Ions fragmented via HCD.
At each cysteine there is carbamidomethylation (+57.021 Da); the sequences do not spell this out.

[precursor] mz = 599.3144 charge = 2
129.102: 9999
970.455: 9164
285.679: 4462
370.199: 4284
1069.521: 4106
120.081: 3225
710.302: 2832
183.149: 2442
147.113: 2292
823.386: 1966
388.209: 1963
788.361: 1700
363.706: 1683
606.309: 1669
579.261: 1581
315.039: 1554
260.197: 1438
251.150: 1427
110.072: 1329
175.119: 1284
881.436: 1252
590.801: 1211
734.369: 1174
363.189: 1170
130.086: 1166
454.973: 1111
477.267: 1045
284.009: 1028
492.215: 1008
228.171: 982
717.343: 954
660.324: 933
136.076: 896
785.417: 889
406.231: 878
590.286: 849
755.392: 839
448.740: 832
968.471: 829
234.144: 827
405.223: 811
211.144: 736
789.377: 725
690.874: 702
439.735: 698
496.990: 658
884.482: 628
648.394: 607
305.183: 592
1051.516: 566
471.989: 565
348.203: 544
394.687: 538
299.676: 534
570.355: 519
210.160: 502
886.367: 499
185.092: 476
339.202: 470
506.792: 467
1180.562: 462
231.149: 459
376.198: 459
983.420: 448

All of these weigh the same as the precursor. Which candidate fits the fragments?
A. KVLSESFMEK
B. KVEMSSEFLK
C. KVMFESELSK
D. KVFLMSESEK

Candidate D. How many b and y ions match? 5 for A, 6 for B, 6 for C and 9 for D.

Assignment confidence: near certain
Peaks accounted for: 120.08 -> immonium F | 129.10 -> y1-H2O | 130.09 -> y1-NH3 | 147.11 -> y1 | 210.16 -> b2-H2O | 211.14 -> b2-NH3 | 228.17 -> b2 | 363.19 -> y3 | 579.26 -> y5 | 590.80 -> p-NH3^2 | 710.30 -> y6 | 823.39 -> y7 | 970.46 -> y8 | 1051.52 -> b9 | 1069.52 -> y9